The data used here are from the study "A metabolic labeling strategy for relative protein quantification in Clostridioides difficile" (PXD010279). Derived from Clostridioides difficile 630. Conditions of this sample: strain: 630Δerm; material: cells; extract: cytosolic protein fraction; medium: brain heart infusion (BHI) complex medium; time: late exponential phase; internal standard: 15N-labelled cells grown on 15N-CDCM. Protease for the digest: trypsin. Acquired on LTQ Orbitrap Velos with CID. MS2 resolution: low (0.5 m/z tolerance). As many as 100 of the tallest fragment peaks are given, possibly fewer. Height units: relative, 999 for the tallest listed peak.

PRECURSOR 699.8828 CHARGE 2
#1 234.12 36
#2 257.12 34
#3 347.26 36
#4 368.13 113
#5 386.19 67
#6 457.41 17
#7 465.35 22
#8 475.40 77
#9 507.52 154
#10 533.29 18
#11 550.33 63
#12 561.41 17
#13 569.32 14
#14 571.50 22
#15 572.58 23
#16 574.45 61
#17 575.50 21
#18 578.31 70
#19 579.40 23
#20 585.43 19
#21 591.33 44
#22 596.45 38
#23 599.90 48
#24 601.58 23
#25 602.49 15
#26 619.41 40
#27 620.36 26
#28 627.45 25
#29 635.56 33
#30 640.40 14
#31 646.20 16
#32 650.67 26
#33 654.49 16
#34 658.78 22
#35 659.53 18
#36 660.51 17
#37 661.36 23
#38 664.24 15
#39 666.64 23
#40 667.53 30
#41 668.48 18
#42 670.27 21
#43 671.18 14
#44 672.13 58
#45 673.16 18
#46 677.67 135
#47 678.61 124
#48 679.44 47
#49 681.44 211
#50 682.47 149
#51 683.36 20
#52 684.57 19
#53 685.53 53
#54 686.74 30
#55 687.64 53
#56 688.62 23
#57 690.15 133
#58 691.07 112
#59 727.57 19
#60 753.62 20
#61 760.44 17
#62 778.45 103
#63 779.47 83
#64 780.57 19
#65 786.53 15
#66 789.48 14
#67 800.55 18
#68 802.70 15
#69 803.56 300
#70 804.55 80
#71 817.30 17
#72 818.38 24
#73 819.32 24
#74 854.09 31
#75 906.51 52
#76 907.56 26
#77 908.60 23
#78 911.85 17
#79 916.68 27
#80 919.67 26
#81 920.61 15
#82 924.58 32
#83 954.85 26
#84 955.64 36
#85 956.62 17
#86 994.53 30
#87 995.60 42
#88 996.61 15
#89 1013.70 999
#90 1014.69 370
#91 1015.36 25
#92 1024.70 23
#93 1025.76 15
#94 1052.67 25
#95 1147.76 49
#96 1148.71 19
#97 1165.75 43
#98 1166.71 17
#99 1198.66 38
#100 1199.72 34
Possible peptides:
#1 EAGQPITQVQISK, probability 0.99
Molecular formula: C60H103N17O21 | Calculated mass: 1397.7514 Da | Precursor error: -0.3 ppm | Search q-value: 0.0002 | Protein match: Uncharacterized protein (CD630_32900, Q180D4) | Precursor neutral mass: 1397.751 Da | Order not shown by the fragments: E1-A2, G3-Q4, T7-Q8, S12-K13
Identified fragments: 347.26 [y3] | 368.13 [b4-H2O] | 386.19 [b4] | 465.35 [b5-H2O] | 475.40 [y4] | 507.52 [y9++] | 574.45 [y5] | 575.50 [y5 iso1] | 578.31 [b6-H2O] | 596.45 [b6] | 599.90 [y11++] | 685.53 [y6-NH3] | 803.56 [y7] | 804.55 [y7 iso1] | 906.51 [b9-H2O] | 916.68 [y8] | 924.58 [b9] | 995.60 [y9-H2O] | 1013.70 [y9] | 1014.69 [y9 iso1] | 1052.67 [b10] | 1147.76 [b11-H2O] | 1165.75 [b11] | 1166.71 [b11 iso1] | 1198.66 [y11] | 1199.72 [y11 iso1]